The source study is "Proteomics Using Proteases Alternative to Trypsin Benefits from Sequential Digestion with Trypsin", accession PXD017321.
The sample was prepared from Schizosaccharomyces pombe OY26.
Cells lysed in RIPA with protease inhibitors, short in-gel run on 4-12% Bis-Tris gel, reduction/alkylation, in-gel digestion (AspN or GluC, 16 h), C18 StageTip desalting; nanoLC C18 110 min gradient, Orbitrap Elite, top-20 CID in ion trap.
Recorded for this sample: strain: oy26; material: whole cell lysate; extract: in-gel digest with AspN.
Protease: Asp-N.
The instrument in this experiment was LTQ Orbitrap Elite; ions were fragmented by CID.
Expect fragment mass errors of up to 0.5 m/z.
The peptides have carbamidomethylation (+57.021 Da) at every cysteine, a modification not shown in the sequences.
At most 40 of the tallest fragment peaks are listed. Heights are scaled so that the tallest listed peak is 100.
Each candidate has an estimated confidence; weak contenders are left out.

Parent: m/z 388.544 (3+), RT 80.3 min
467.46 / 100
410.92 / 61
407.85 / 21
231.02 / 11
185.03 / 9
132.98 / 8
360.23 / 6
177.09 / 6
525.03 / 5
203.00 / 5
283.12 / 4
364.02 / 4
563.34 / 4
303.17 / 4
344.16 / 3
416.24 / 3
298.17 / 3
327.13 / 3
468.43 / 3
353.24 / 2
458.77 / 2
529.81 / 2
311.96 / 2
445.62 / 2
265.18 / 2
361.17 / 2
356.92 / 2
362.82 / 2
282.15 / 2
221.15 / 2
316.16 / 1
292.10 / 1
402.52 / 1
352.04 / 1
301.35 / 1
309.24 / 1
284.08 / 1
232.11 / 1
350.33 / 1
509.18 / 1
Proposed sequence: DDITRFLRQ - almost certain, 99%
Elemental formula: C50H82N16O16 | Theoretical neutral mass: 1162.6095 Da | Bonds covered: 7 of 8 | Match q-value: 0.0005 | Protein: ATP-dependent RNA helicase dbp2 (dbp2, P24782) | Residues: 383-391 | Residues the ladder does not order: R8-Q9
Marked peaks: 203.00 [a(2)]; 231.02 [b(2)]; 303.17 [y(2)]; 344.16 [b(3)]; 360.23 [y(5) 2+]; 410.92 [y(6) 2+]; 416.24 [y(3)]; 467.46 [y(7) 2+]; 525.03 [y(8) 2+]; 563.34 [y(4)]